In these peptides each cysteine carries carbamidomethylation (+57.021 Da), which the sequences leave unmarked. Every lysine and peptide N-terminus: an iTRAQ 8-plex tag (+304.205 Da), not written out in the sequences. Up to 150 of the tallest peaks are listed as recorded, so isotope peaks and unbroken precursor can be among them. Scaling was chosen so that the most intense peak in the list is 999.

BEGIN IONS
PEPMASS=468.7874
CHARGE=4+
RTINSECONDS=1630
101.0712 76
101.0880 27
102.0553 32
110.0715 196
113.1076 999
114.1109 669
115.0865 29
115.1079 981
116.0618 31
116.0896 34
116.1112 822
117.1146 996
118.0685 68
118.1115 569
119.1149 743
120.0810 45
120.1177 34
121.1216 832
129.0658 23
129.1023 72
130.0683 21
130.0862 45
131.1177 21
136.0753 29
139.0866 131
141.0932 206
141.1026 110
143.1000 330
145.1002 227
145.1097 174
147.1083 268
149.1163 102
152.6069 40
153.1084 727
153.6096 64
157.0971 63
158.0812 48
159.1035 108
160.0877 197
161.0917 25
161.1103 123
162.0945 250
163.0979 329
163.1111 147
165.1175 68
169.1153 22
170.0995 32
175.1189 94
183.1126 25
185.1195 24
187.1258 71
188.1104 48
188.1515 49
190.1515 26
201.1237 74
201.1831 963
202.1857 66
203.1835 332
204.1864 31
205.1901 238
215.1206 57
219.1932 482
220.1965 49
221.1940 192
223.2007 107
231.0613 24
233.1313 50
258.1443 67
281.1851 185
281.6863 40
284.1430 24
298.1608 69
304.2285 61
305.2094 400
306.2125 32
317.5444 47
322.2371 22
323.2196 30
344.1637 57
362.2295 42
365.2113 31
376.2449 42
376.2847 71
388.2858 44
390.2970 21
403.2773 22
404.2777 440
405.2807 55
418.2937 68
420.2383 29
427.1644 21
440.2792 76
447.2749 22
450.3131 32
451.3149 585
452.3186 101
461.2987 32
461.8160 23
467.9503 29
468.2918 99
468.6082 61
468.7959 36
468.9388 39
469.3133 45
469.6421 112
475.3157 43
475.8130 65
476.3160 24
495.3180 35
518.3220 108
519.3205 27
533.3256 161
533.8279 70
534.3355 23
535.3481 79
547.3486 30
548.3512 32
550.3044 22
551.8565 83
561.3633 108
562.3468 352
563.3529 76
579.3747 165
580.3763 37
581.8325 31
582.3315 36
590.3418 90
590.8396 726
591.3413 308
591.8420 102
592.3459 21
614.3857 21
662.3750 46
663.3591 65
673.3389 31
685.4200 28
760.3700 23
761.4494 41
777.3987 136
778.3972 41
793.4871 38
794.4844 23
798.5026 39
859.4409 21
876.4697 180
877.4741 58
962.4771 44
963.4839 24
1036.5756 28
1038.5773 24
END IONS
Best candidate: VNKDDIQK
Posterior probability: 99%
Other contenders: none
Modifications: only the fixed ones; Elemental formula: C61[13C]21H142N21[15N]3O24; Calculated monoisotopic mass: 1871.1244 Da; Explained intensity: 53%; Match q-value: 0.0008; Precursor neutral mass: 1871.120 Da; Order not fixed by the main ion series: none
Ion assignments:
imm. Q: 101.0712
reporter: 113.1076
reporter: 114.1109
reporter: 115.1079
reporter: 116.1112
reporter: 117.1146
reporter: 118.1115
reporter: 119.1149
reporter: 120.1177
reporter: 121.1216
tag ion: 305.2094
tag ion M+1: 306.2125
a1: 376.2847
b1: 404.2777
b1 M+1: 405.2807
y1: 451.3149
y1 M+1: 452.3186
b3(2+): 475.8130
b3(2+) M+1: 476.3160
b2: 518.3220
b2 M+1: 519.3205
b4(2+): 533.3256
b4(2+) M+1: 533.8279
y2-H2O: 561.3633
y2-NH3: 562.3468
y2-NH3 M+1: 563.3529
y2: 579.3747
y2 M+1: 580.3763
b5-H2O(2+): 581.8325
b5-NH3(2+): 582.3315
b5(2+): 590.8396
b5(2+) M+1: 591.3413
b5(2+) M+2: 591.8420
b5(2+) M+3: 592.3459
internal NKD: 662.3750
internal KDD: 663.3591
internal NKDD: 777.3987
internal NKDD M+1: 778.3972

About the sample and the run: Species sampled: Homo sapiens. Sample details: material: uterosacral ligament connective tissue. The proteins underwent trypsin digestion. MS/MS acquired on Q Exactive.